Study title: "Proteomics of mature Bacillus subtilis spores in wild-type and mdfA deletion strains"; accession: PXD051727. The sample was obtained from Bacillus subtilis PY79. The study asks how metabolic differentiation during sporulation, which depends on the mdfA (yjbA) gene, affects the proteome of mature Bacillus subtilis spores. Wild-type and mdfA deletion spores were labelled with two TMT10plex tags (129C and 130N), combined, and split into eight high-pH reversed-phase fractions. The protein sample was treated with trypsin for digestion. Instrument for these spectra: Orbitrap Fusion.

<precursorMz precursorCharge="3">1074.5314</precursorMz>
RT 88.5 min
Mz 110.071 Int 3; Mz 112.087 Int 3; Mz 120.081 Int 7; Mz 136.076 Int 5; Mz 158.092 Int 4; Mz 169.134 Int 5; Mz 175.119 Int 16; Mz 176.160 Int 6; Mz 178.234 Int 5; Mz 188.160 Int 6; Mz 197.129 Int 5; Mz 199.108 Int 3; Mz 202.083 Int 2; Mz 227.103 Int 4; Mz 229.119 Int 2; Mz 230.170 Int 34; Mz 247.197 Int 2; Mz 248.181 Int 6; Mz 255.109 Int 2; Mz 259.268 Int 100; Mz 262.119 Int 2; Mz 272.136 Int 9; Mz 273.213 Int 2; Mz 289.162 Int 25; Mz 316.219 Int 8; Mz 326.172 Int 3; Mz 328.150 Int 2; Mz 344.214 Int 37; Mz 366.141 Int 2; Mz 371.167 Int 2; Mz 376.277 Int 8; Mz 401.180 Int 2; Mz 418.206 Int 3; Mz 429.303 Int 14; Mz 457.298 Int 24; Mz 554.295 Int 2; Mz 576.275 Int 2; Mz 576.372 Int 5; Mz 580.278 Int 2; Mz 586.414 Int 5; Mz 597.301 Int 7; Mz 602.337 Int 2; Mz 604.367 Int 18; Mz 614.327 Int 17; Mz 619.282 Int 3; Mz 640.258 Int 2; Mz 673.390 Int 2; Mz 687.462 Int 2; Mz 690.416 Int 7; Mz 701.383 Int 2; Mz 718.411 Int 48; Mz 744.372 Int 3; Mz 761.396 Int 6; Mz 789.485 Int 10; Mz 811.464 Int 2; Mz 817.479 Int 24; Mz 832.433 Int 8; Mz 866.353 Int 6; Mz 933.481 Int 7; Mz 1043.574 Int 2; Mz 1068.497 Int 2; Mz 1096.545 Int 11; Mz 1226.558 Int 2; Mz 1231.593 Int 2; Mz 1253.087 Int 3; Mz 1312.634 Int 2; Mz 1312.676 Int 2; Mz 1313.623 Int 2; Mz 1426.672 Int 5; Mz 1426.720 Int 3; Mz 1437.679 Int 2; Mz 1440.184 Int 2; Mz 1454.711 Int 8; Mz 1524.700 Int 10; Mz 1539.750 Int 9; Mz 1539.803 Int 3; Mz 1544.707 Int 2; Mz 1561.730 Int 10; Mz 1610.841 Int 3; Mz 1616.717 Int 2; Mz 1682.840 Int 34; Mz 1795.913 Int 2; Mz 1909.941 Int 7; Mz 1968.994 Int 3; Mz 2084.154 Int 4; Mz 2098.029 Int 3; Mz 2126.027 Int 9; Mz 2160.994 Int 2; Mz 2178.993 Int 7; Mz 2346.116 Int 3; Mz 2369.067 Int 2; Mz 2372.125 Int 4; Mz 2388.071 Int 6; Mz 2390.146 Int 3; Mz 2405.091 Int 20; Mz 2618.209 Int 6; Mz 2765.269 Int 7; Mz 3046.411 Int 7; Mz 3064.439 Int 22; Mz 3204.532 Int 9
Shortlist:
* [TMT6plex]-NLFNVPETSSNLDINSEYTAFPVENR and a sodium ion in place of a proton (+21.982 Da), position not fixed by the fragments (confidence 0.90)
Protein match: Global transcriptional regulator CodY (codY, P39779) | Residues: 78-103 | Observed mass: 3220.572 Da
Marked peaks:
* 175.119 = y1+
* 289.162 = y2+
* 418.206 = y3+
* 614.327 = y5+
* 761.396 = y6+
* 832.433 = y7+
* 933.481 = y8+
* 1096.545 = y9+
* 1426.672 = y12+
* 1539.750 = y13+
* 2178.993 = y19+
* 2405.091 = y21+
* 2618.209 = y23+
* 2765.269 = y24+
* 344.214 = b1+
* 457.298 = b2+
* 604.367 = b3+
* 718.411 = b4+
* 817.479 = b5+
* 1043.574 = b7+
* 1795.913 = b14+
* 1909.941 = b15+
* 2126.027 = b17+
* 2390.146 = b19+
* 158.092 = y1-NH3+
* 272.136 = y2-NH3+
* 401.180 = y3-NH3+
* 597.301 = y5-NH3+
* 744.372 = y6-NH3+
* 2160.994 = y19-H2O+
* 2388.071 = y21-NH3+
* 701.383 = b4-NH3+
* 2372.125 = b19-H2O+
* 316.219 = a1+
* 429.303 = a2+
* 576.372 = a3+
* 690.416 = a4+
* 789.485 = a5+
* 2098.029 = a17+
* 169.134 = VP-CO internal
* 197.129 = VP internal
* 199.108 = PE-CO internal
* 202.083 = SN internal
* 227.103 = PE internal
* 229.119 = VE internal
* 262.119 = FN internal
* 326.172 = VPE internal
* 328.150 = PET internal
* 112.087 = immonium R-NH3
* 120.081 = immonium F
* 136.076 = immonium Y
* 230.170 = intact tag